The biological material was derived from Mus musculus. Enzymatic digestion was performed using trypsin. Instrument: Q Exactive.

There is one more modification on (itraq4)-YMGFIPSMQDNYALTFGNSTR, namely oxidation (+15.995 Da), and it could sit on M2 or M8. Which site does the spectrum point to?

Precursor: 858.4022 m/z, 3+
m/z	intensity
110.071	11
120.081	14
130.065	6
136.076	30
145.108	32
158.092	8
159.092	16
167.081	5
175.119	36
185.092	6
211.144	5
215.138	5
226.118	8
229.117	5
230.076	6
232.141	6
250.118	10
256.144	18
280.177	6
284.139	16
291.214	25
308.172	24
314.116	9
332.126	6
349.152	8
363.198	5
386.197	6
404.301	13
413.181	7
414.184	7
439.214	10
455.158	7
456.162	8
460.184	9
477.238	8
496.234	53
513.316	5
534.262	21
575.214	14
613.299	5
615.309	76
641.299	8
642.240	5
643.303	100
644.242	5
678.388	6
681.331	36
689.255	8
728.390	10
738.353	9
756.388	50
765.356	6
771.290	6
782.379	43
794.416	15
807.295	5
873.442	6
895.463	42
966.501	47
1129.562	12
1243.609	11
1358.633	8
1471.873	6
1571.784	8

The evidence from b3 at 496.234, b4 at 643.303 and b5 at 756.388 fits M8 and not M2. Site assignment: M8 ((itraq4)-YMGFIPSM(ox)QDNYALTFGNSTR).

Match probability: 0.85
Other contenders: (itraq4)-YMGFIP(ox)SMQDNYALTFGNSTR [0.10]
Interpreted peaks, taking the likeliest candidate:
- y1, 175.12
- y3, 363.20
- y4, 477.24
- y5, 534.26
- y6, 681.33
- y7, 782.38
- y8, 895.46
- y9, 966.50
- y10, 1129.56
- y11, 1243.61
- y12, 1358.63
- b1, 308.17
- b2, 439.21
- b3, 496.23
- b4, 643.30
- b5, 756.39
- y1-NH3, 158.09
- y7-NH3, 765.36
- y11-H2O²⁺, 613.30
- a1, 280.18
- a4, 615.31
- a5, 728.39
- internal PS-H2O, 167.08
- internal PS, 185.09
- internal IP, 211.14
- internal LT, 215.14
- internal DN, 230.08
- internal PSM(ox)-H2O, 314.12
- internal PSM(ox), 332.13
- internal NYA, 349.15
- internal PSM(ox)Q, 460.18
- internal PSM(ox)QD, 575.21
- internal PSM(ox)QDN, 689.26
- Imm-F, 120.08
- Imm-Y, 136.08
- whole tag, 145.11